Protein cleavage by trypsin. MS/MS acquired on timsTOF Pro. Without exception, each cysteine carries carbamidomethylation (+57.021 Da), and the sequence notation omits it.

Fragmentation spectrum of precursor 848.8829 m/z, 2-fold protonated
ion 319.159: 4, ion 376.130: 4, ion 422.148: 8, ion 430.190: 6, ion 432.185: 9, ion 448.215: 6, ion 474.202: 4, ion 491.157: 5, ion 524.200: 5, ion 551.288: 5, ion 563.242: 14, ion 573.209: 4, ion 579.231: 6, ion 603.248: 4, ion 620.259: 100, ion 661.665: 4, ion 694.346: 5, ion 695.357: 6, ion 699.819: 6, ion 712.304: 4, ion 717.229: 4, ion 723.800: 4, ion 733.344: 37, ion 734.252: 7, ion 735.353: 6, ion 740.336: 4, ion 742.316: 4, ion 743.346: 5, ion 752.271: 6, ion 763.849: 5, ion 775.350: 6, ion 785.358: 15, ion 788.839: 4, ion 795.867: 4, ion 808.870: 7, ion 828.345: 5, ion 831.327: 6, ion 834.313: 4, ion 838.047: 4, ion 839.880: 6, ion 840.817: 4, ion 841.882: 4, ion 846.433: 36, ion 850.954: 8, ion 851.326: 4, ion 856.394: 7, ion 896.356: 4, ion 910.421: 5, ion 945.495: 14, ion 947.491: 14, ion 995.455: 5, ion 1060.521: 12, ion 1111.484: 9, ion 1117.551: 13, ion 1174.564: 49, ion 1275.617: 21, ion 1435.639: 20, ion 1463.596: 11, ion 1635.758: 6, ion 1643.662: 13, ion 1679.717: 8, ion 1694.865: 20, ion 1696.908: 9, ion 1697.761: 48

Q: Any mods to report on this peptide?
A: No.

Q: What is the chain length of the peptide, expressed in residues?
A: Its length is 16 residues.

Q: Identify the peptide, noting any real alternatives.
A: FNCTGGDVLLGDGTDR
Probability: 99%

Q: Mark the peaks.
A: 376.130 [int. NCT]; 422.148 [b3+]; 448.215 [y4+]; 563.242 [y5+]; 603.248 [y6-NH3+]; 620.259 [y6+]; 733.344 [y7+]; 734.252 [b7-H2O+]; 752.271 [b7+]; 775.350 [y15++]; 834.313 [b8-NH3+]; 839.880 [precursor-H2O++]; 846.433 [y8+]; 851.326 [b8+]; 945.495 [y9+]; 1060.521 [y10+]; 1117.551 [y11+]; 1174.564 [y12+]; 1275.617 [y13+]; 1435.639 [y14+]